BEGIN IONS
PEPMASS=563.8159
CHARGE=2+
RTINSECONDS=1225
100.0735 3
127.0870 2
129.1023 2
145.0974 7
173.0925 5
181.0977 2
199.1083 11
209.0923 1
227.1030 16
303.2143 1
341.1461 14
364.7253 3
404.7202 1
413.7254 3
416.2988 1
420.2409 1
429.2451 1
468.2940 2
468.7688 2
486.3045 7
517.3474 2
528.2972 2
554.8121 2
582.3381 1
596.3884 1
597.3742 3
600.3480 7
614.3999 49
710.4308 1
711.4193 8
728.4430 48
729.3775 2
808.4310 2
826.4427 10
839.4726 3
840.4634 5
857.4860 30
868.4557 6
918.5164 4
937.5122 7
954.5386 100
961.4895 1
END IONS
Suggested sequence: ATPENPTIRK (high, 99%)
Molecular formula: C48H83N15O16
Precursor error: +2.7 ppm
Intensity explained: 87%
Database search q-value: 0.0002
Taxon: Homo sapiens
Order not fixed by the main ion series: R9-K10
Peak assignments: 129.10 = y1-H2O, 145.10 = a2, 173.09 = b2, 181.10 = int. TP-H2O, 199.11 = int. TP, 209.09 = int. PE-H2O, 227.10 = int. PE, 303.21 = y2, 341.15 = int. PEN, 364.73 = y6++, 416.30 = y3, 420.24 = y7-H2O++, 429.25 = y7++, 468.29 = int. PTIR, 468.77 = y8-H2O++, 517.35 = y4, 528.30 = y9++, 554.81 = parent-H2O++, 596.39 = y5-H2O, 597.37 = y5-NH3, 614.40 = y5, 710.43 = y6-H2O, 711.42 = y6-NH3, 728.44 = y6, 839.47 = y7-H2O, 840.46 = y7-NH3, 857.49 = y7, 937.51 = y8-NH3, 954.54 = y8

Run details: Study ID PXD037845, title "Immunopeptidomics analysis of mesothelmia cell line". Species: Homo sapiens. The peptides were not produced by a protease digestion step. The mass spectrometer used for acquisition was Orbitrap Fusion.